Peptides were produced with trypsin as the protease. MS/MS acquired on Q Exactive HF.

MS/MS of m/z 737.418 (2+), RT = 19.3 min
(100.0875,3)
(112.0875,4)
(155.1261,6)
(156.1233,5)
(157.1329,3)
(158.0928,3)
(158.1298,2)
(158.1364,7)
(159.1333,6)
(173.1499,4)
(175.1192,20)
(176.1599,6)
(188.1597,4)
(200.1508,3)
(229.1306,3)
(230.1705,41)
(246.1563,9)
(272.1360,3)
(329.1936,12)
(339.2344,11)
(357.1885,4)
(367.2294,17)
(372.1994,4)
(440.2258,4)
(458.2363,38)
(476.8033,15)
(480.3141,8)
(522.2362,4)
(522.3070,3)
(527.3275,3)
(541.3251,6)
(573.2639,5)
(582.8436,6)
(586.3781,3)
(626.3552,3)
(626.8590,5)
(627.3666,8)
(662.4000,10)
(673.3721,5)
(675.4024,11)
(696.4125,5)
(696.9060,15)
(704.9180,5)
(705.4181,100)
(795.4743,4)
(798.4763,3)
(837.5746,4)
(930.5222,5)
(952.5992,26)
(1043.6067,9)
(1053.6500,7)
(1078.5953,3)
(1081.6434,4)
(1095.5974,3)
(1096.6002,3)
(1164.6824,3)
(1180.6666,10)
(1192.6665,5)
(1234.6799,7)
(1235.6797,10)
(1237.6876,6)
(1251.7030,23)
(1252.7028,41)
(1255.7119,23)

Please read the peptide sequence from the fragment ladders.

Precursor m/z 737.418, charge 2+, neutral mass 1472.821 Da.

y series, C-terminal end first, starting from the mass of water plus a proton (19.018):
y1 175.1192: +156.1014 = R
y2 246.1563: +71.0371 = A
y4 522.2362: +276.0799 = possibly E + M(+15.99) (order not shown)
The last y ion falls 951.59 short of MH+, which corresponds to a stretch that the mass alone does not identify

The b ions, taken from the N-terminus, build up from a proton (1.007):
b1 367.2294: +366.2221 = H with the terminal +229.16
b2 480.3141: +113.0847 = L/I
b3 837.5746: +357.2605 = K(+229.16)
b4 952.5992: +115.0246 = D
b5 1081.6434: +129.0442 = E
Gap between the last b ion and the whole peptide (MH+, less water): 374.17 = a stretch that the mass alone does not identify

b 1081.6434 plus y 246.1563 differs from the neutral mass plus two protons by 147.04 = M(+15.99)

Peptide matched to the spectrum: (tmt)-HLK(tmt)DEM(ox)AR, computed mass 1472.818 Da. Caveat: nothing in these steps tells L from I.

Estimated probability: 0.99
Assigned peaks:
705.4181,precursor-CH4SO++
230.1705,intact tag
458.2363,y4-CH4SO
952.5992,b4
175.1192,y1
367.2294,b1
476.8033,b4++
329.1936,y3-CH4SO
339.2344,a1
1043.6067,y7-CH4SO
246.1563,y2
480.3141,b2
1053.6500,a5
541.3251,b5++
573.2639,y5-CH4SO
930.5222,y6-CH4SO
522.2362,y4
1081.6434,b5
112.0875,imm R-NH3
837.5746,b3
1164.6824,b6-CH4SO
158.0928,y1-NH3
586.3781,int(LK(tmt)D)
229.1306,y2-NH3